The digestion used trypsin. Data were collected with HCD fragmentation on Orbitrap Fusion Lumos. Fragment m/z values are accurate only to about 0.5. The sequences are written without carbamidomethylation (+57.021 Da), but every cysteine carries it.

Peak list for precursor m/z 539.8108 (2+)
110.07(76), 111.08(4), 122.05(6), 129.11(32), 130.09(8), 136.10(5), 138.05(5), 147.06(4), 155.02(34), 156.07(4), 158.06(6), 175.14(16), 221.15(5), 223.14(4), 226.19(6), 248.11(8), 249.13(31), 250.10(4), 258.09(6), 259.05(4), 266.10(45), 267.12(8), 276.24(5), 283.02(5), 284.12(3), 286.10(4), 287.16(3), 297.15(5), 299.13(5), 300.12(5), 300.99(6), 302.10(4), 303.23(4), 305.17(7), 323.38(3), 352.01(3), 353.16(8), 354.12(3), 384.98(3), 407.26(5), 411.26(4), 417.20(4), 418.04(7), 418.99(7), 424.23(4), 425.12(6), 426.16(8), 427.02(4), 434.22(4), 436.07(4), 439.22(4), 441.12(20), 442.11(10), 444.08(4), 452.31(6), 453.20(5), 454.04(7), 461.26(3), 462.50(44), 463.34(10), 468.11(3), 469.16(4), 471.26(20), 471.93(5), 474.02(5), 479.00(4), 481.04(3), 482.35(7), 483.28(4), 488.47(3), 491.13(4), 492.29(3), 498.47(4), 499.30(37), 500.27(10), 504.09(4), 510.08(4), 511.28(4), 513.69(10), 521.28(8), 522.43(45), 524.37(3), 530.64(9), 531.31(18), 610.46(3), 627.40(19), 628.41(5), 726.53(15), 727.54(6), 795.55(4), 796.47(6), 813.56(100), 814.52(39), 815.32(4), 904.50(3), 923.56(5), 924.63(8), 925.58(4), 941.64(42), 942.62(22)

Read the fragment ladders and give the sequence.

The 2+ precursor ion, m/z 539.8108, has neutral mass 1077.607 Da.

The y series goes from the C-terminus, and its starting value is water plus a proton (19.018):
y1 175.14: +156.12 = R
y2 303.23: +128.09 = K/Q
y4 499.30: +196.07 = possibly P + V (order not shown)
y5 627.40: +128.10 = K/Q
y6 726.53: +99.13 = V
y7 813.56: +87.03 = S
y8 941.64: +128.08 = K/Q
What is left from the last y ion to MH+: 136.97 = H

b series | from N-terminus | start H+ (1.007):
b2 266.10: +265.09 = possibly H + K/Q (order not shown)
b3 353.16: +87.06 = S
b4 452.31: +99.15 = V
b? 904.50: +452.19 = a gap, not read here
Last b ion to MH+ minus water: 156.10 = R

Together the steps give H(K/Q)SV(K/Q)[196.07](K/Q)R, with each open stretch written as its mass.

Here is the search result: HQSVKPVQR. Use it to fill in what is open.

- PV: calculated 196.121, observed 196.07
The whole peptide comes to 1077.604 Da, against 1077.607 measured.

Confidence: 99%
Labelled peaks: 158.06: y(1)-NH3 | 175.14: y(1) | 248.11: b(2)-H2O | 249.13: b(2)-NH3 | 266.10: b(2) | 303.23: y(2) | 353.16: b(3) | 434.22: b(4)-H2O | 452.31: b(4) | 471.26: y(8)^2+ | 499.30: y(4) | 500.27: y(4) iso1 | 530.64: precursor-H2O^2+ | 627.40: y(5) | 628.41: y(5) iso1 | 726.53: y(6) | 727.54: y(6) iso1 | 795.55: y(7)-H2O | 796.47: y(7)-NH3 | 813.56: y(7) | 814.52: y(7) iso1 | 904.50: b(8) | 923.56: y(8)-H2O | 924.63: y(8)-NH3 | 925.58: y(8)-NH3 iso1 | 941.64: y(8) | 942.62: y(8) iso1